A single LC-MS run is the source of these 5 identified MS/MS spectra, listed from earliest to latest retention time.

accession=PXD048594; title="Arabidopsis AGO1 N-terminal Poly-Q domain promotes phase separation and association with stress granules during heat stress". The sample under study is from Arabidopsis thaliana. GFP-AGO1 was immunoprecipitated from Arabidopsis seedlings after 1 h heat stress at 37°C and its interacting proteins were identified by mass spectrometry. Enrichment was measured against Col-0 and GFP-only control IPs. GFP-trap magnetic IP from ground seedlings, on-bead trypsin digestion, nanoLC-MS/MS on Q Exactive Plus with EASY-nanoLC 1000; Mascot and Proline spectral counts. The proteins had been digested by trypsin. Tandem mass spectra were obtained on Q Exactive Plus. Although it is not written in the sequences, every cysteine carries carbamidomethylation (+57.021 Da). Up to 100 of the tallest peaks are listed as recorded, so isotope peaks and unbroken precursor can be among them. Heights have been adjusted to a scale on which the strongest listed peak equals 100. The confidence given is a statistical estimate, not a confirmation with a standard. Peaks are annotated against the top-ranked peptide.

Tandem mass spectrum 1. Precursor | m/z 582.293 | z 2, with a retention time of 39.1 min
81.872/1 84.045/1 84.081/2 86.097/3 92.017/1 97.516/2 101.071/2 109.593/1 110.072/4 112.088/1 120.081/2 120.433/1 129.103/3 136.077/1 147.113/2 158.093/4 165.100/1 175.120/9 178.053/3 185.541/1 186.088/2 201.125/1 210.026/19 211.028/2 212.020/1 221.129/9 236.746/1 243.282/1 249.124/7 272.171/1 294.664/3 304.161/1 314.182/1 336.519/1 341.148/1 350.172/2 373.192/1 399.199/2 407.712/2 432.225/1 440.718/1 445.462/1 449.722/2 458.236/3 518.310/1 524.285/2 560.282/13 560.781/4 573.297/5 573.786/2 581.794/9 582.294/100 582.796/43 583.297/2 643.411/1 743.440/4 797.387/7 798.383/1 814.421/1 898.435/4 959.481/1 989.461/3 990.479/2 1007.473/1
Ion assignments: y1 +R at 175.120 | y2 +E at 304.161 | y3 +Q at 432.225 | y4++ +R at 294.664 | y6 +PE at 814.421 | y6++ at 407.712 | y7++ +T at 458.236 | b2 +TF at 249.124 | b3 +T at 350.172 | b8 at 989.461 | y1-NH3 at 158.093 | y6-NH3 at 797.387 | y6-NH3++ at 399.199 | y7-NH3 at 898.435 | y7-NH3++ at 449.722 | a2 at 221.129 | precursor-NH3++ at 573.786 | precursor++ at 582.294 | imm E-H2O at 84.045 | imm Q at 101.071 | imm R-NH3 at 112.088 | imm F at 120.081 | precursor++ iso1 at 582.796 | precursor++ iso2 at 583.297 | y6-NH3 iso1 at 798.383
Possible peptides:
1. TFTPERQER - very strong

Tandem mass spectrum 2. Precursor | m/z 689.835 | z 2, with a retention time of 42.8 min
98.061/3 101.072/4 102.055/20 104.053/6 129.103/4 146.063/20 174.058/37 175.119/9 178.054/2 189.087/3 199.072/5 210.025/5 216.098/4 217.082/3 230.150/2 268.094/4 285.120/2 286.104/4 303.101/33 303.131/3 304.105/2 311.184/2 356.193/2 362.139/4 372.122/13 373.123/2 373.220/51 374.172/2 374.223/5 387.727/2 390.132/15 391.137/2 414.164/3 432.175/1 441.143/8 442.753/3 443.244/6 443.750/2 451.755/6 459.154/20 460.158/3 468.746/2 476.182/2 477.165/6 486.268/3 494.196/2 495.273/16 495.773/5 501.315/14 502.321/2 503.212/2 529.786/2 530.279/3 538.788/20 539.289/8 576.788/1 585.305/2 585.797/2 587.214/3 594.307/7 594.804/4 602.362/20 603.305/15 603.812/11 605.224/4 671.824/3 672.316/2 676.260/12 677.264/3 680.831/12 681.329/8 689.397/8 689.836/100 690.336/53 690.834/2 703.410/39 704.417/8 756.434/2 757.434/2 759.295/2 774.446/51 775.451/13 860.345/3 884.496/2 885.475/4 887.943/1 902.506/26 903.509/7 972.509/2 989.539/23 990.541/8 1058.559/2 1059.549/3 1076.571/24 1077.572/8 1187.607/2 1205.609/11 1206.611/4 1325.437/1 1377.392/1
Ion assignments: y1 +R at 175.119 | y3 +PT at 373.220 | y4 +K at 501.315 | y5 +T at 602.362 | y6 +T at 703.410 | y7 +A at 774.446 | y7++ at 387.727 | y8 +Q at 902.506 | y8++ at 451.755 | y9 +S at 989.539 | y9++ at 495.273 | y10 +S at 1076.571 | y10++ at 538.788 | y11 +E at 1205.609 | y11++ at 603.305 | b1 +(ac)-M at 174.058 | b2 +E at 303.101 | b3 +S at 390.132 | b4 +S at 477.165 | b5 +Q at 605.224 | b6 +A at 676.260 | y3-NH3 at 356.193 | y7-H2O at 756.434 | y8-H2O at 884.496 | y8-NH3 at 885.475 | y8-H2O++ at 442.753 | y8-NH3++ at 443.244 | y9-NH3 at 972.509 | y9-H2O++ at 486.268 | y10-H2O at 1058.559 | y10-NH3 at 1059.549 | y10-H2O++ at 529.786 | y10-NH3++ at 530.279 | y11-H2O at 1187.607 | y11-H2O++ at 594.307 | b3-H2O at 372.122 | b4-H2O at 459.154 | b5-H2O at 587.214 | b7-H2O at 759.295 | b8-H2O at 860.345 | a1 at 146.063 | a3 at 362.139 | precursor-H2O++ at 680.831 | precursor++ at 689.836 | int ES-CO at 189.087 | int ES-H2O at 199.072 | int SQ at 216.098 | int ES at 217.082 | int TK at 230.150 | int SSQ-H2O at 285.120 | int SSQ at 303.131 | int ESSQ at 432.175 | imm Q at 101.072 | imm E at 102.055 | imm M at 104.053 | b2 iso1 at 304.105 | b3-H2O iso1 at 373.123 | y3 iso1 at 374.223 | b3 iso1 at 391.137 | y8-NH3++ iso1 at 443.750 | b4-H2O iso1 at 460.158 | y9++ iso1 at 495.773 | y4 iso1 at 502.321 | y10++ iso1 at 539.289 | y11-H2O++ iso1 at 594.804 | y11++ iso1 at 603.812 | b6 iso1 at 677.264 | precursor-H2O++ iso1 at 681.329 | precursor++ iso1 at 690.336 | precursor++ iso2 at 690.834 | y6 iso1 at 704.417 | y7-H2O iso1 at 757.434 | y7 iso1 at 775.451 | y8 iso1 at 903.509 | y9 iso1 at 990.541 | y10 iso1 at 1077.572 | y11 iso1 at 1206.611
Possible peptides:
1. (ac)-MESSQATTKPTR - very strong

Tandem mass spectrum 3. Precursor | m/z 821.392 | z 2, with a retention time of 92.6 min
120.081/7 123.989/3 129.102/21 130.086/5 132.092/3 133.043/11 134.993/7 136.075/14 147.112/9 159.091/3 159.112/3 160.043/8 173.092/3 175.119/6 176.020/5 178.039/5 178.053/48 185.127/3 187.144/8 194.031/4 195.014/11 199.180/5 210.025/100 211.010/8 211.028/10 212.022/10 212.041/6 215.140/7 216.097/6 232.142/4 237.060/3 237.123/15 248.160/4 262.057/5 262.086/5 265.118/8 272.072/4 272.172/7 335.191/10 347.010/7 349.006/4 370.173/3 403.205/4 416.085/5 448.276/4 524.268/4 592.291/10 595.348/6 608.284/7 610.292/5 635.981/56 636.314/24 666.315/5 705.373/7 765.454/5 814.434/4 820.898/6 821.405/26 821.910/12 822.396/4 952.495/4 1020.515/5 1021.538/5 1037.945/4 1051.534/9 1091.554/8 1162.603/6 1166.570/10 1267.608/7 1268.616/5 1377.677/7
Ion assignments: y1 +K at 147.112 | y2 +T at 248.160 | y3 +S at 335.191 | y4 +I at 448.276 | y5 +F at 595.348 | y7 +GL at 765.454 | y10 +GND at 1051.534 | y11 +D at 1166.570 | y12 +T at 1267.608 | b2 +LT at 215.140 | y1-H2O at 129.102 | y1-NH3 at 130.086 | a2 at 187.144 | imm F at 120.081 | imm C(cam) at 133.043 | y12 iso1 at 1268.616
Possible peptides:
1. LTCTDGNDGLFISTK - strong
Probably co-isolated: TYNTAADSLLGETSAK (2+), giving b2 at 265.118 | y6 at 592.291 | y7 at 705.373 | y10 at 1020.515 | y11 at 1091.554 | y14 at 1377.677

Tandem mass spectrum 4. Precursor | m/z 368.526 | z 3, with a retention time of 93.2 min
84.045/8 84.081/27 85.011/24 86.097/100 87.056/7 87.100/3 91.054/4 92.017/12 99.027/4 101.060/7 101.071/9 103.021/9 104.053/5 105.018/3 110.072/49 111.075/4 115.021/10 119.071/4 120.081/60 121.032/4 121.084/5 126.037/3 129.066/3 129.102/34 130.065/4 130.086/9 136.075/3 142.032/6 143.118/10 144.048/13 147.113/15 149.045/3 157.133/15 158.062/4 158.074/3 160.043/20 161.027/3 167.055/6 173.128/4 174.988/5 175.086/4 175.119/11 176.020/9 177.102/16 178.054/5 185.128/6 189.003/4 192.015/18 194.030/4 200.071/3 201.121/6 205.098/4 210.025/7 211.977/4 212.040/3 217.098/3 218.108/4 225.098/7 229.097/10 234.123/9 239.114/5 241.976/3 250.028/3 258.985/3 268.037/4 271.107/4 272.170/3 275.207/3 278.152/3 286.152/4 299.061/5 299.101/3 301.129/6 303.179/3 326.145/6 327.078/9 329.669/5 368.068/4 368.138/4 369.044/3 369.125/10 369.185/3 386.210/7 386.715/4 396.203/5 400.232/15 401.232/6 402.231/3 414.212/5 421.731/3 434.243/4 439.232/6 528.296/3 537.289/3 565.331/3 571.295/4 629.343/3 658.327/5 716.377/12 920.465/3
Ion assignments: y1 +K at 147.113 | y3 +TW at 434.243 | y4 +H at 571.295 | y4++ at 286.152 | y5 +S at 658.327 | y5++ at 329.669 | y6++ +L at 386.210 | y7++ +A at 421.731 | y1-H2O at 129.102 | y1-NH3 at 130.086 | a1 at 87.056 | a2 at 234.123 | int SHT at 326.145 | int LSHT at 439.232 | imm K-NH3 at 84.081 | imm L/I at 86.097 | imm H at 110.072 | imm F at 120.081 | imm L/I iso1 at 87.100 | imm H iso1 at 111.075 | imm F iso1 at 121.084 | y6++ iso1 at 386.715
Possible peptides:
1. NFALSHTWK - very strong
Probably co-isolated: IAGFSTHLMK (3+), giving b2 at 185.128 | y2 at 278.152 | y4 at 528.296 | y5 at 629.343 | y6 at 716.377 | y8 at 920.465

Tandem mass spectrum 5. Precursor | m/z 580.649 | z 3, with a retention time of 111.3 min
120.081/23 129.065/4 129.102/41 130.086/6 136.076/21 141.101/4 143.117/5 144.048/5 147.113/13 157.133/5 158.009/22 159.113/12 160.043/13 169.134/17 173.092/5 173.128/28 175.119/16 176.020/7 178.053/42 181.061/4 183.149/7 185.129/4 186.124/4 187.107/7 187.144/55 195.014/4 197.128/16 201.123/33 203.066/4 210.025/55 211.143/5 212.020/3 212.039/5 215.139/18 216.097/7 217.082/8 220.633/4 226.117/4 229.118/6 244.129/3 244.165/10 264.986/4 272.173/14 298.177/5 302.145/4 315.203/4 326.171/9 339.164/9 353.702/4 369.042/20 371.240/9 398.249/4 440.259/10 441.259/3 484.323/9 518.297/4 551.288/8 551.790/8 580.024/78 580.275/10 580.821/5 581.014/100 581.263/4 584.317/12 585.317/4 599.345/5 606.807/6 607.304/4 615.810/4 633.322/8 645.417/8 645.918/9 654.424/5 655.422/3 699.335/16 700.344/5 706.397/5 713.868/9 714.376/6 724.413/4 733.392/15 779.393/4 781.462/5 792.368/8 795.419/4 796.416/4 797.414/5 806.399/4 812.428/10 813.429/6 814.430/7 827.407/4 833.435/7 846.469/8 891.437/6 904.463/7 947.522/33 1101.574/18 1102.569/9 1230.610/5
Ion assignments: y1 +R at 175.119 | y6 at 792.368 | y7 +V at 891.437 | y9 +PL at 1101.574 | y9++ at 551.288 | y10 +E at 1230.610 | y10++ at 615.810 | y12++ +PV at 713.868 | b2 +SL at 201.123 | y10-H2O++ at 606.807 | a2 at 173.128 | y9++ iso1 at 551.790 | y10-H2O++ iso1 at 607.304 | y12++ iso1 at 714.376 | y9 iso1 at 1102.569
Possible peptides:
1. SLLPVEPLVAECEKR - very strong
Probably co-isolated: TITLSSLMAPK (2+), giving y1 at 147.113 | b2 at 215.139 | y2 at 244.165 | y3 at 315.203 | y7 at 733.392 | y8 at 846.469 | y9 at 947.522